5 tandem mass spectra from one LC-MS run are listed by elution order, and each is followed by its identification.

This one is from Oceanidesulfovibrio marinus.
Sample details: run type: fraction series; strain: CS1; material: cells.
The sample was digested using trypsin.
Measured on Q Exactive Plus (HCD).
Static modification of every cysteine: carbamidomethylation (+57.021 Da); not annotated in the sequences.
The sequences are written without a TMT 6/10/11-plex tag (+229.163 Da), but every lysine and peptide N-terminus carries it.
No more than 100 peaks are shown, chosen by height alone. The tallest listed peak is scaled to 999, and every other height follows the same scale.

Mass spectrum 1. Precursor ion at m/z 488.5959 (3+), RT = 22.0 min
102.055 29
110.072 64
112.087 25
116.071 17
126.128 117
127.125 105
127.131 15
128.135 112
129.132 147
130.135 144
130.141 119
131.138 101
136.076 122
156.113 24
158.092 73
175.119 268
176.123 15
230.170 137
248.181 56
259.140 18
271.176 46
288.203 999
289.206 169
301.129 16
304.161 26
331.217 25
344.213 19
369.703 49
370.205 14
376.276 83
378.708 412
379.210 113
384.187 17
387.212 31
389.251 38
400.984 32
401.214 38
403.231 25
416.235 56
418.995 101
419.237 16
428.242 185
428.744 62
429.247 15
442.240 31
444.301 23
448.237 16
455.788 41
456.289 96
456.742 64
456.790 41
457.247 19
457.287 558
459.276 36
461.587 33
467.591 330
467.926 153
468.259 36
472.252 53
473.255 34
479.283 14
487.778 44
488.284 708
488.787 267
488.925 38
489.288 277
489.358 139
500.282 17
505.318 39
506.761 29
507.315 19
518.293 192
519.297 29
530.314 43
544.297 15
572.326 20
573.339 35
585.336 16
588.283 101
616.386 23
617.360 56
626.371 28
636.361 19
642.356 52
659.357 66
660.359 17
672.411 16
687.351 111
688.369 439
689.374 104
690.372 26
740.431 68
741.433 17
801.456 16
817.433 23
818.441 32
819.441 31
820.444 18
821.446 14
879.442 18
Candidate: SAAAEYGIAPER
Match confidence: 90%
Other candidates: -
Labelled peaks:
y1	175.119
tag reporter	129.132
tag reporter	130.135
tag ion	230.170
imm. Y	136.076
tag reporter	130.141
tag reporter	126.128
tag reporter	128.135
tag reporter	127.125
tag reporter	131.138
y1-NH3	158.092
b5	659.357
y4	472.252
y6	642.356
b4	530.314
y3	401.214
b3	459.276
y4 isotope	473.255
imm. E	102.055
y2	304.161
imm. R-NH3	112.087
b7	879.442
b5 isotope	660.359
y3-NH3	384.187
y5	585.336
tag reporter	127.131
y1 isotope	176.123

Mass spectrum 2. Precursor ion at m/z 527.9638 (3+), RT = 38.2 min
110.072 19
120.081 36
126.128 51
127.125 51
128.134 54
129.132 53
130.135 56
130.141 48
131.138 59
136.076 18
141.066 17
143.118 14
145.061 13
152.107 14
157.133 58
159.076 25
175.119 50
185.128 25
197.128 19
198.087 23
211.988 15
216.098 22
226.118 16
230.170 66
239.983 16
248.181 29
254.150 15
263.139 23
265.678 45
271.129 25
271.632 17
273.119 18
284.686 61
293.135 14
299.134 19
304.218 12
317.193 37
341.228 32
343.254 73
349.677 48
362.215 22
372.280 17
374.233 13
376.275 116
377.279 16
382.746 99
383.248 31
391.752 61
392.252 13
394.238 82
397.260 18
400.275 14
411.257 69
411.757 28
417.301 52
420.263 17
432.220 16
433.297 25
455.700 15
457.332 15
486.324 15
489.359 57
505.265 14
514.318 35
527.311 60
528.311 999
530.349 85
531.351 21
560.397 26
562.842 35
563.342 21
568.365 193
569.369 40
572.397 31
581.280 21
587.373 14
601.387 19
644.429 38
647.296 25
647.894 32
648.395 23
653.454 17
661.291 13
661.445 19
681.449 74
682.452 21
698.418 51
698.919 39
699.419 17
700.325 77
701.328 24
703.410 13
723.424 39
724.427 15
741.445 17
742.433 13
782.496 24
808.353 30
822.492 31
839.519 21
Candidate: M(ox)AGMDGLTALK
Match confidence: 85%
Other candidates: something else 15%
Labelled peaks:
y1	376.275
tag ion	230.170
tag reporter	131.138
y2	489.359
tag reporter	130.135
tag reporter	128.134
tag reporter	129.132
tag reporter	126.128
tag reporter	127.125
tag reporter	130.141
b6	808.353
y3	560.397
y4	661.445
y1 isotope	377.279
b3	505.265

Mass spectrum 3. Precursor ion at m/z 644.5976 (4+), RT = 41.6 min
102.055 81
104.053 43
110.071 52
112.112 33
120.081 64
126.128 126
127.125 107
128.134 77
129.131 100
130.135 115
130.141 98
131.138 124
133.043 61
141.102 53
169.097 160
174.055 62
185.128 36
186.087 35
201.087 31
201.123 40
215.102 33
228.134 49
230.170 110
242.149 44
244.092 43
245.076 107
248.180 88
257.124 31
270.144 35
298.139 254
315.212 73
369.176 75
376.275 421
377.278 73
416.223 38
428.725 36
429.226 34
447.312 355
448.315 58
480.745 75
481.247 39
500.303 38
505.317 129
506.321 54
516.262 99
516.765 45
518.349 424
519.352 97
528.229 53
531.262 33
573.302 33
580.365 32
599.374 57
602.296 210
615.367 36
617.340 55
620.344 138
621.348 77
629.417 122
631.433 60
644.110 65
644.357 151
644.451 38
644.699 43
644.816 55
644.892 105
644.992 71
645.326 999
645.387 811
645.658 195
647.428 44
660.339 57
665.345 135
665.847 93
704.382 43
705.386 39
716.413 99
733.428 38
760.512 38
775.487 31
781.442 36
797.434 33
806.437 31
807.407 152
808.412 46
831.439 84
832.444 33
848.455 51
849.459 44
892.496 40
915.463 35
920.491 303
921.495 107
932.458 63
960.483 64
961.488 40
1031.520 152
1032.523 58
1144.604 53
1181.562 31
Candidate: AQSTVDEALQGAVADDGSIAAK
Match confidence: 99%
Other candidates: -
Labelled peaks:
y3	518.349
y1	376.275
y2	447.312
b8	1031.520
tag reporter	126.128
tag reporter	131.138
tag reporter	130.135
tag ion	230.170
tag reporter	127.125
tag reporter	129.131
b5	716.413
tag reporter	130.141
y3 isotope	519.352
b6	831.439
imm. E	102.055
tag reporter	128.134
y1 isotope	377.278
b7	960.483
y4	631.433
y2 isotope	448.315
b8 isotope	1032.523
b4	617.340
b9	1144.604
internal-GAV	228.134
internal-AVA	242.149
b7 isotope	961.488
b6 isotope	832.444
y6	775.487
internal-QGA	257.124

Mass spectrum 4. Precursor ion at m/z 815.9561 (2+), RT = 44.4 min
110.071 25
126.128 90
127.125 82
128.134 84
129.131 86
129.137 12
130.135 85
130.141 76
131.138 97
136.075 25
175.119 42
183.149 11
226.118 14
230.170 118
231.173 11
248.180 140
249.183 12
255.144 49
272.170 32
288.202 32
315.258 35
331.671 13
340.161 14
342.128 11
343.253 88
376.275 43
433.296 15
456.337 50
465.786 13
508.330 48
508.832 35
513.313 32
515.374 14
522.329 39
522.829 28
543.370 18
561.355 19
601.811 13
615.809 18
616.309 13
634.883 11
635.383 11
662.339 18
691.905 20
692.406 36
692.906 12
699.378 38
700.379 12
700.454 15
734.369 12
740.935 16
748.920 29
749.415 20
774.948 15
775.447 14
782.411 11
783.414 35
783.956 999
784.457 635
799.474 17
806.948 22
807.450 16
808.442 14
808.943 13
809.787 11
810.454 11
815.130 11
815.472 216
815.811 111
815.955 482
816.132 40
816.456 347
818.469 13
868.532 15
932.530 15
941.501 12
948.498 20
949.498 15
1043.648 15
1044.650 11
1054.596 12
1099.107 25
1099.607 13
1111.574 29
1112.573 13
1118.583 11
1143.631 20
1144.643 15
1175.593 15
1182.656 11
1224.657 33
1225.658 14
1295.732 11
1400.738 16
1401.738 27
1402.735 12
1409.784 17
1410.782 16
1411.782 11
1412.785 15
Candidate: LLSM(ox)LEGEQLPR
Match confidence: 99%
Other candidates: -
Labelled peaks:
precursor-CH4SO^2	783.956
precursor-CH4SO^2 isotope	784.457
precursor^2	815.955
precursor^2 isotope	816.456
tag ion	230.170
tag reporter	131.138
tag reporter	126.128
b1	343.253
tag reporter	129.131
tag reporter	130.135
tag reporter	128.134
tag reporter	127.125
tag reporter	130.141
b2	456.337
y2-NH3	255.144
y1	175.119
y6	699.378
a1	315.258
y11-CH4SO	1224.657
y4	513.313
y2	272.170
y10-CH4SO	1111.574
precursor-H2O^2	806.948
b3	543.370
precursor-H2O^2 isotope	807.450
b6	932.530
b6-CH4SO	868.532
y11-CH4SO isotope	1225.658
a3	515.374
y10-CH4SO isotope	1112.573
y6 isotope	700.379
y8	941.501
b8-CH4SO	1054.596
tag reporter	129.137
tag ion isotope	231.173
b9-CH4SO	1182.656
b10-CH4SO	1295.732

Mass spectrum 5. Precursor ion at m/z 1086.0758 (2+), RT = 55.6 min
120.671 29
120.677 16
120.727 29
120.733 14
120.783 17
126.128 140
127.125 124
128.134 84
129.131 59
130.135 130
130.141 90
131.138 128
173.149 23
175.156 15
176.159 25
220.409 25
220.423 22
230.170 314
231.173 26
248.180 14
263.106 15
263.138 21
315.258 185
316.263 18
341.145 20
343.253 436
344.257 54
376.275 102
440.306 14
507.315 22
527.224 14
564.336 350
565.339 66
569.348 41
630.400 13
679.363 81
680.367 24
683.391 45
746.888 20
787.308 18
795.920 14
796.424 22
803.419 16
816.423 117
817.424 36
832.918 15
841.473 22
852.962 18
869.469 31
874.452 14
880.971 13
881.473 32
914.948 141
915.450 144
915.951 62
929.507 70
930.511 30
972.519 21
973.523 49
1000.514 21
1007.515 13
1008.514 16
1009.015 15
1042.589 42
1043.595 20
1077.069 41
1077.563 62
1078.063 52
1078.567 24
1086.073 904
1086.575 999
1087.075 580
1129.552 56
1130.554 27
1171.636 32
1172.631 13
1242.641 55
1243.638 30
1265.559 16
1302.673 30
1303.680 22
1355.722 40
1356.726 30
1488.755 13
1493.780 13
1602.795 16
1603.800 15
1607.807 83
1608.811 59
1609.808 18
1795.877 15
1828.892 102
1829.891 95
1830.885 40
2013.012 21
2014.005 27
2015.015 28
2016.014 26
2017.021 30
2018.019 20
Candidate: LPENWMEILHDGMK
Match confidence: 99%
Other candidates: -
Labelled peaks:
precursor^2 isotope	1086.575
precursor^2	1086.073
precursor^2 2nd isotope	1087.075
b1	343.253
y3	564.336
tag ion	230.170
a1	315.258
y13^2 isotope	915.450
y13^2	914.948
tag reporter	126.128
tag reporter	130.135
tag reporter	131.138
tag reporter	127.125
y5	816.423
y13	1828.892
y1	376.275
y13 isotope	1829.891
tag reporter	130.141
tag reporter	128.134
b11	1607.807
y4	679.363
y6	929.507
y3 isotope	565.339
precursor-NH3^2	1077.563
y13^2 2nd isotope	915.951
tag reporter	129.131
b11 isotope	1608.811
b7	1129.552
b8	1242.641
b1 isotope	344.257
precursor-NH3^2 isotope	1078.063
b4	683.391
y7	1042.589
b3	569.348
precursor-H2O^2	1077.069
b9	1355.722
y13 2nd isotope	1830.885
y5 isotope	817.424
y8	1171.636
b5	869.469
b9 isotope	1356.726
b8 isotope	1243.638
y9	1302.673
y6 isotope	930.511
b7 isotope	1130.554
tag ion isotope	231.173
y4 isotope	680.367
precursor-NH3^2 2nd isotope	1078.567
a5	841.473
y9 isotope	1303.680
y2	507.315
b6	1000.514
a6	972.519
internal-PEN	341.145
y7 isotope	1043.595
b10^2	746.888
internal-PENWME	787.308
a1 isotope	316.263
b11 2nd isotope	1609.808
y11	1602.795
y11 isotope	1603.800
b13	1795.877
b12^2	832.918
internal-PENW	527.224
b2	440.306
y10	1488.755
y8 isotope	1172.631